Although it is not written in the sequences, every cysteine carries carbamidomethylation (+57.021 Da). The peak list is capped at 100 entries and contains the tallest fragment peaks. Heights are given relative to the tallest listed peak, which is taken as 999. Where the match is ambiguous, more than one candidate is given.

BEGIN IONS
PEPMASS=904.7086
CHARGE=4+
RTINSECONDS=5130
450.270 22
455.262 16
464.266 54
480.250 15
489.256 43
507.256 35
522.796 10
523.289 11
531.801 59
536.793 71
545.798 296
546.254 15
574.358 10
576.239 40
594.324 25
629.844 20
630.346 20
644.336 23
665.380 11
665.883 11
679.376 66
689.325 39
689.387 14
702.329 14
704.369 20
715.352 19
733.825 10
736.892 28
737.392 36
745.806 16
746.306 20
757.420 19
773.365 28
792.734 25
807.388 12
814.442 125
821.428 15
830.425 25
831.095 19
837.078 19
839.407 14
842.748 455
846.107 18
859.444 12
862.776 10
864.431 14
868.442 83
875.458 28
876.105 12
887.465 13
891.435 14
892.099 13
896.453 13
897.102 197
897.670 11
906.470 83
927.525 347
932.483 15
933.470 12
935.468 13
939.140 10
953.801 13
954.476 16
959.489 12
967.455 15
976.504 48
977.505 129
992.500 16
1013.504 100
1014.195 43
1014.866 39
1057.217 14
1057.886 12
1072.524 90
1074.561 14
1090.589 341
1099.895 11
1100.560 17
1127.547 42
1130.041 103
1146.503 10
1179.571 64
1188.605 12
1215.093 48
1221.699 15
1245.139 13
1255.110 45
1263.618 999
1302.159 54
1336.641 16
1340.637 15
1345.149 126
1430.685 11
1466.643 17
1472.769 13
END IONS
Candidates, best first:
1) SRSIAELGIYPAVDPLDSTSRM[+15.9949]LNPNIIGAEHY | 99%
Elemental formula: C158H251N43O52S | Calculated monoisotopic mass: 3614.8039 Da | Error: +0.4 ppm | Intensity explained: 81% | Cleavages seen: 16 of 32 | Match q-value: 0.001 | Protein's organism: Chlamydomonas reinhardtii | Residues the ladder does not order: S1-E6, P15-L16, D17-M22, P25-I27, G29-E31, H32-Y33
Matched peaks:
455.262	b9-H2O 2+
464.266	b9 2+
507.256	y9 2+
536.793	b10-H2O 2+
545.798	b10 2+
576.239	y5
594.324	b11 2+
629.844	b12 2+
630.346	b12 2+ isotope
644.336	b6
679.376	b13 2+
689.325	y6
715.352	y19 3+
736.892	b14 2+
737.392	b14 2+ isotope
757.420	b7
792.734	b22 3+
807.388	y14-NH3 2+
814.442	b8
830.425	b23 3+
842.748	y23 3+
868.442	b24 3+
897.102	y24 3+
927.525	b9
953.801	y26 3+
967.455	y17 2+
976.504	b27 3+
1013.504	y9
1014.195	b28 3+
1072.524	y19 2+
1090.589	b10
1099.895	b31 3+
1127.547	y10
1130.041	y20 2+
1179.571	y21 2+
1188.605	b22 2+
1215.093	y22 2+
1245.139	b23 2+
1255.110	y23-NH3 2+
1263.618	y23 2+
1302.159	b24 2+
1336.641	y24-NH3 2+
1345.149	y24 2+
1472.769	b14

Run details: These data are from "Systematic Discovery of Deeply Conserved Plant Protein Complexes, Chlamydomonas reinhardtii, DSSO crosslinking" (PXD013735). Organism of origin: Chlamydomonas reinhardtii. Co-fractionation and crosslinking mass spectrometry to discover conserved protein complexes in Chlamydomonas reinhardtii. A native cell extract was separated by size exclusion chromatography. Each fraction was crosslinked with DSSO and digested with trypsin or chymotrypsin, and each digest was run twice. The sample: run type: fraction series; strain: UTEX 90; material: whole-cell native extract; treatment: DSSO crosslinking (0.5 mM, 1 hour); extract: size exclusion chromatography fraction of native extract; fraction: SEC fraction 6. Protease for the digest: chymotrypsin. Fragment spectra were generated by CID and measured on Orbitrap Fusion Lumos.